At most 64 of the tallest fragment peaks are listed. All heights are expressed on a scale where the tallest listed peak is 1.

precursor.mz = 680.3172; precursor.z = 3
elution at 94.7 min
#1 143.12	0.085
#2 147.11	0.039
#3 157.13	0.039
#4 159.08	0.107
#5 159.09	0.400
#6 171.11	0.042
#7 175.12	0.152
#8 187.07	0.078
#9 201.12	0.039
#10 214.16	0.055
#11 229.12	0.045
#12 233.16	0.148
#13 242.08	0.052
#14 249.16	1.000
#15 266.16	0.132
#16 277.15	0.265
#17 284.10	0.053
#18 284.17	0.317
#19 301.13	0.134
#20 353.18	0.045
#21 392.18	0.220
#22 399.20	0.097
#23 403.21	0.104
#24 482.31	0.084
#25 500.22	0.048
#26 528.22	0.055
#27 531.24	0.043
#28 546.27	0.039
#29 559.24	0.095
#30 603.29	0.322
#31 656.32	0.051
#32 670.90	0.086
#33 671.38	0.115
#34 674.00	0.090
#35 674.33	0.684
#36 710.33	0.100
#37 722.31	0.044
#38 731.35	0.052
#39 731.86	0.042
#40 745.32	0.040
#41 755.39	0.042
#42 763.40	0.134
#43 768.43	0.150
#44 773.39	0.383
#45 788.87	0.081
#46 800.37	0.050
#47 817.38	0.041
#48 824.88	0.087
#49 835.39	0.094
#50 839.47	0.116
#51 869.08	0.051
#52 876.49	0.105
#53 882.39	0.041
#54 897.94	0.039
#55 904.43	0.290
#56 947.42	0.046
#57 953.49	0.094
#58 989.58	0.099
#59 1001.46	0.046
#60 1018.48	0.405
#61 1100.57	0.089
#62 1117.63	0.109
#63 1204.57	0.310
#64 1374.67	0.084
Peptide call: YLDAN[Deamidated]SGLWNMVAGFDHK
Posterior probability: 98%
Runners-up: none
Modified residues: deamidation on N5
Molecular formula: C92H131N23O28S
Protein's organism: Paracoccus denitrificans
Stretches of unproven order: Y1-L2
Assignments: [(143.12, "internal GL-CO"), (147.11, "y1"), (159.08, "internal DA-CO"), (159.09, "Imm-W"), (171.11, "internal GL"), (187.07, "internal DA"), (201.12, "internal LD-CO"), (229.12, "internal LD"), (249.16, "a2"), (266.16, "y2-H2O"), (277.15, "b2"), (284.17, "y2"), (301.13, "internal WN"), (392.18, "b3"), (399.20, "y3"), (531.24, "internal WNMV"), (546.27, "y4"), (603.29, "y5"), (656.32, "y6-H2O"), (674.33, "y6"), (722.31, "b7"), (731.35, "y13++"), (755.39, "y7-H2O"), (773.39, "y7"), (788.87, "y14++"), (817.38, "b8-H2O"), (835.39, "b8"), (904.43, "y8"), (1001.46, "y9-NH3"), (1018.48, "y9"), (1204.57, "y10"), (1374.67, "y12")]

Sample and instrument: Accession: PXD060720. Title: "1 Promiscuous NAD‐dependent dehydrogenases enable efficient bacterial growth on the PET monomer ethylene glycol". Species sampled: Paracoccus denitrificans SD1. Sample conditions: material: cells. Proteolysis was carried out with trypsin. The fragmentation method was HCD, and the measurements were made on Orbitrap Exploris 480.